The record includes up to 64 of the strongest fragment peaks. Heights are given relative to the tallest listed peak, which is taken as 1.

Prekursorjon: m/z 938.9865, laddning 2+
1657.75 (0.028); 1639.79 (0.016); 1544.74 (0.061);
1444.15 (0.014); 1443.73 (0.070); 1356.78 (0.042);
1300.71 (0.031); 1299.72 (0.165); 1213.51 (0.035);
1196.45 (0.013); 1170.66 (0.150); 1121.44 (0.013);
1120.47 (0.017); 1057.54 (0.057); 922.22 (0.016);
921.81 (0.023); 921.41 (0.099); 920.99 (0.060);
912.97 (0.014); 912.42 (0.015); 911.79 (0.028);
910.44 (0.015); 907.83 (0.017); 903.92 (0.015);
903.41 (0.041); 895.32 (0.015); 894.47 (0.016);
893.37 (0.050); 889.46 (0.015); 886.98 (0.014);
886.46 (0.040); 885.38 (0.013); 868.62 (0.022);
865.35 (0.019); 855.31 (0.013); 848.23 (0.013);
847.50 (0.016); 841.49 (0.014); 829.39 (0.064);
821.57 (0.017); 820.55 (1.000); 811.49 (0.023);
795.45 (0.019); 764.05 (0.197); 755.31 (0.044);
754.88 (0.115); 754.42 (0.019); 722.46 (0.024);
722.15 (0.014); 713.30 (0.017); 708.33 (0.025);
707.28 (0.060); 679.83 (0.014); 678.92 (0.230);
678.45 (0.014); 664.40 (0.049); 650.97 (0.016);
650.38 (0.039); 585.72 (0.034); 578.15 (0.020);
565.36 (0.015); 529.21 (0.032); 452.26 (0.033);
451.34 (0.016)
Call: (tmtpro)-FLVMDFLEGSTLNS
Probability: 99%
Monoisotopic mass: 1875.9613 Da
Matched intensity: 53%
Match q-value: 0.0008
Termini: one end was not made by the enzyme
Order not shown by the fragments: L2-V3, M4-F6, N13-S14
Marked peaks: 452.26 = b1 | 578.15 = y6 | 664.40 = b3 | 707.28 = y7 | 708.33 = y7+i | 820.55 = y8 | 821.57 = y8+i | 1057.54 = b6 | 1170.66 = b7 | 1213.51 = y11 | 1299.72 = b8 | 1300.71 = b8+i | 1356.78 = b9 | 1443.73 = b10 | 1544.74 = b11 | 1657.75 = b12

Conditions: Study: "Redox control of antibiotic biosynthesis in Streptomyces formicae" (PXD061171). Origin (species): Streptomyces formicae. The sample: material: whole-cell biomass; medium: SFM agar; time: 5 days growth. The proteins had been digested by trypsin. Setup: Orbitrap Eclipse, CID. Fragment masses are of low resolution, good to about 0.5 m/z.